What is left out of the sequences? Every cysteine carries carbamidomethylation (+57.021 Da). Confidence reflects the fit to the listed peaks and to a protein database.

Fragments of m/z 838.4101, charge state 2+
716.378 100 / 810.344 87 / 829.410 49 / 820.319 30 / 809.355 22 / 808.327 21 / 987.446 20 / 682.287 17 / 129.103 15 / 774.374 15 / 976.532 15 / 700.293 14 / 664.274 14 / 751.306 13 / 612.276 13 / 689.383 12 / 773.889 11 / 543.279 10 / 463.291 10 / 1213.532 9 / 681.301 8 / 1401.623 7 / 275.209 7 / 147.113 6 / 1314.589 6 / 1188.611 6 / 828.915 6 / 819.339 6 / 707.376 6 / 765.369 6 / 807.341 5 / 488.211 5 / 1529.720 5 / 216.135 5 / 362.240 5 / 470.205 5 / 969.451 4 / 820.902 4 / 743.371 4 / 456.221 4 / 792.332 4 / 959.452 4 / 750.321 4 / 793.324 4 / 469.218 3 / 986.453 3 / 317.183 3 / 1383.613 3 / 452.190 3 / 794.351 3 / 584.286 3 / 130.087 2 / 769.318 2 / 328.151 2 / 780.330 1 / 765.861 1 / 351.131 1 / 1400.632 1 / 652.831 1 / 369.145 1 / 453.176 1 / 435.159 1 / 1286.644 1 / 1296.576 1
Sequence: EN[Deamidated]SRPDSSLPETSKK
ID confidence: 99%
Modified residues: deamidation on N2
Elemental formula: C68H114N20O29
Precursor mass error: -0.2 ppm
Cleavages seen: 9 of 14
From protein: DNA repair protein XRCC4 (XRCC4, Q13426)
Annotated peaks: 147.113 y1, 275.209 y2, 362.240 y3, 463.291 y4, 689.383 y6, 976.532 y9, 1188.611 y11, 716.378 y13(2+), 773.889 y14(2+), 488.211 b4, 700.293 b6, 987.446 b9, 1213.532 b11, 1314.589 b12, 1401.623 b13, 1529.720 b14, 765.369 b14(2+), 129.103 y1-H2O, 130.087 y1-NH3, 707.376 y13-H2O(2+), 470.205 b4-H2O, 682.287 b6-H2O, 769.318 b7-H2O, 1296.576 b12-H2O, 1383.613 b13-H2O, 959.452 a9, 829.410 precursor-H2O(2+), 216.135 internal SK, 317.183 internal TSK, 328.151 internal PET, 456.221 internal N[Deamidated]SRP, 543.279 internal PETSK

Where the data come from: Species of origin: Homo sapiens. Proteins were proteolysed with trypsin. MS/MS fragmentation: HCD.